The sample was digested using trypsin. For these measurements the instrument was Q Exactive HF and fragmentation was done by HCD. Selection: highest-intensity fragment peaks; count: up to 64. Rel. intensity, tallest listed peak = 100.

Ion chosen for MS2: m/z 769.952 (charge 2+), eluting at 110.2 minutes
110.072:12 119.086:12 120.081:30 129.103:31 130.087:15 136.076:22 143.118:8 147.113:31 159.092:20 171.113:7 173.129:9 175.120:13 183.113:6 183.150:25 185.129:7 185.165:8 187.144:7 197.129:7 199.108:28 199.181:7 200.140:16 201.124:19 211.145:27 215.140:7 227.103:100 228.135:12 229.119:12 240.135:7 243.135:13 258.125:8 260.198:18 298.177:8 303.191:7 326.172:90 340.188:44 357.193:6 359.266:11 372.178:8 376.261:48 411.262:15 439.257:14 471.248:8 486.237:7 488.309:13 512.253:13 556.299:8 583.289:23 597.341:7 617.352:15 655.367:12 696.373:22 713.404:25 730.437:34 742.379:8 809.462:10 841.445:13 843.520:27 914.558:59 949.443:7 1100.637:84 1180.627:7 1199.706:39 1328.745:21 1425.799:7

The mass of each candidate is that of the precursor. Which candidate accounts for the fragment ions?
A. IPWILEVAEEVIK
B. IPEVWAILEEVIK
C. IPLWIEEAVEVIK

B
b and y ions matched: 10 for A, 19 for B and 9 for C.

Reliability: 99%
What each peak is: 129.103 y1-H2O, 130.087 y1-NH3, 147.113 y1, 159.092 imm. W, 183.150 a2, 185.129 AI internal, 199.108 PE-CO internal, 201.124 EV-CO internal, 211.145 b2, 215.140 LE-CO internal, 227.103 PE internal, 229.119 EV internal, 243.135 LE internal, 258.125 WA internal, 260.198 y2, 326.172 PEV internal, 340.188 b3, 357.193 VWA internal, 359.266 y3, 372.178 LEE internal, 411.262 a4, 439.257 b4, 471.248 LEEV internal, 486.237 EVWA internal, 488.309 y4, 512.253 PEVW internal, 583.289 PEVWA internal, 617.352 y5, 696.373 b6, 713.404 y12^2, 730.437 y6, 809.462 b7, 843.520 y7, 914.558 y8, 1100.637 y9, 1180.627 b10, 1199.706 y10, 1328.745 y11, 1425.799 y12